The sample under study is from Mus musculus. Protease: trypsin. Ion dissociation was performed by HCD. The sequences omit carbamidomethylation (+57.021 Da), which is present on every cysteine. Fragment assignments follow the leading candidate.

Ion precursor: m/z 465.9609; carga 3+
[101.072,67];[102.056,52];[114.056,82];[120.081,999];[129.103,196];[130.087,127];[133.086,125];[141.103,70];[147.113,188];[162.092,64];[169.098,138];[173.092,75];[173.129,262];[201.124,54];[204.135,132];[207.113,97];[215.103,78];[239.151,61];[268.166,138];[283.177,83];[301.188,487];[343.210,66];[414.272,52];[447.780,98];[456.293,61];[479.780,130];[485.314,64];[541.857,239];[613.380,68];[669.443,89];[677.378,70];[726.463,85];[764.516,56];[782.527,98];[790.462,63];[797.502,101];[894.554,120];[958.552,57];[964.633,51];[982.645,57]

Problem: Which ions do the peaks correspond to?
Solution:
y3 301.188
y10^2 541.857
y1-H2O 129.103
y1 147.113
int. LPG 268.166
y2 204.135
y1-NH3 130.087
y3-H2O 283.177
b1 114.056
b2 215.103
y9^2 485.314
int. VLSR 456.293
y4 414.272

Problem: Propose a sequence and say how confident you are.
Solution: (ac)-ATVLSRALKLPGK
Probability: 99%

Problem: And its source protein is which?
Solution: Protein FAM234B (Fam234b, Q8BYI8), residues 2 to 14.

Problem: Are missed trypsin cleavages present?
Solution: The enzyme failed to cut after R6 and K9, giving a count of 2.

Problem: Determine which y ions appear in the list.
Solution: y1, y2, y3, y4, y9 and y10.